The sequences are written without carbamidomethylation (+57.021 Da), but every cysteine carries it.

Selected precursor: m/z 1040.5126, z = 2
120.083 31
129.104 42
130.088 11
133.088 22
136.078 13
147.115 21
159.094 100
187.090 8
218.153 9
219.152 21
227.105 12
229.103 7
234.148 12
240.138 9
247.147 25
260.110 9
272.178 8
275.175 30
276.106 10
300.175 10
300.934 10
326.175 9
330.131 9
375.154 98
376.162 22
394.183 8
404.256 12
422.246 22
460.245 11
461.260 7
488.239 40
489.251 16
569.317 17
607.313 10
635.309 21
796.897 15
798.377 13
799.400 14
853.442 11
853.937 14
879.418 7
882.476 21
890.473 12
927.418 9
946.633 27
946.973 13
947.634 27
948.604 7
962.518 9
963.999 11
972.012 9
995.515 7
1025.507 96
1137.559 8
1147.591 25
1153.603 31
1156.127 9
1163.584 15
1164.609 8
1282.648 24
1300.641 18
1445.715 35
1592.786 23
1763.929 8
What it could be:
* GMWLFYEKPETEFFGAK (prob. 0.99)
Formula: C101H138N20O26S
Theoretical neutral mass: 2078.9812 Da
Precursor error: +14.2 ppm
Matched intensity: 62%
Fragment annotation:
ion	m/z
immonium F	120.083
y1-H2O	129.104
y1-NH3	130.088
immonium Y	136.078
y1	147.115
immonium W	159.094
y2	218.153
int. PE	227.105
int. WL-CO	272.178
y3	275.175
int. WL	300.175
b3	375.154
y4	422.246
a4	460.245
b4	488.239
y5	569.317
a5	607.313
b5	635.309
y13²⁺	796.897
b6	798.377
y14²⁺	853.442
y14²⁺+i	853.937
b7	927.418
y9	1025.507
y10	1153.603
y11	1282.648
y12	1445.715
y13	1592.786

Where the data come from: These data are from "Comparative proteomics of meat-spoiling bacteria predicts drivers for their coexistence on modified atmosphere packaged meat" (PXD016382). The sample: material: bacterial cells; medium: meat simulation medium; time: exponential growth phase. The digest was prepared with trypsin. The instrument was Q Exactive HF-X, and the fragmentation method was HCD.